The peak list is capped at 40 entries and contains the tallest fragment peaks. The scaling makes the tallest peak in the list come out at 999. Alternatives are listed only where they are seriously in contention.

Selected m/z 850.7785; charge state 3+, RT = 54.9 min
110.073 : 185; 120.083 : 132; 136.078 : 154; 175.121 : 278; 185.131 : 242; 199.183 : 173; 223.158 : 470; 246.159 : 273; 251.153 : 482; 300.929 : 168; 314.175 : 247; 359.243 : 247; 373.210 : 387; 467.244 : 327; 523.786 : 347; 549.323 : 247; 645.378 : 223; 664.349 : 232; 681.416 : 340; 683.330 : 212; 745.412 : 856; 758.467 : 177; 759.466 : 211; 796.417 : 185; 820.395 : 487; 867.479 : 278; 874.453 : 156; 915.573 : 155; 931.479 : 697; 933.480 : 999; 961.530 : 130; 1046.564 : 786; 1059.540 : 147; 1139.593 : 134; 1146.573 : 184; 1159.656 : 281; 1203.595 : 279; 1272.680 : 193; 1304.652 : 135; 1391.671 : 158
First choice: HIPDDELLILSTGSQGEPM[Oxidation]AALAR
Posterior probability: 99%
Mods: oxidation on M19 | Elemental formula: C109H180N30O38S | Theoretical neutral mass: 2549.2796 Da | Intensity explained: 78% | Bonds covered: 15 of 23 | Observed mass: 2549.314 Da | Order taken from the database: H1-I2, P3-L7, P18-A21
Peak identities: imm H 110.073; y1 175.121; internal-AL 185.131; a2 223.158; y2 246.159; b2 251.153; y3 359.243; y7^2 373.210; b8^2 467.244; b9^2 523.786; y7-64 681.416; internal-PDDELL 683.330; y7 745.412; b7 820.395; y9-64 867.479; y8 874.453; y9 931.479; b8 933.480; b9 1046.564; y10 1059.540; y12-64 1139.593; y11 1146.573; b10 1159.656; y12 1203.595; y13 1304.652; y14 1391.671

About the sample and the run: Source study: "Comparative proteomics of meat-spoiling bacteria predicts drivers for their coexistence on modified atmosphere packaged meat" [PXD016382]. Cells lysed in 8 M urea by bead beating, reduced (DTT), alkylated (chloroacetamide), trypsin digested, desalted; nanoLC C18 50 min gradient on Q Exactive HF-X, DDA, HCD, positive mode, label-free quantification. Digestion of the proteins employed trypsin. Instrument: Q Exactive HF-X, HCD.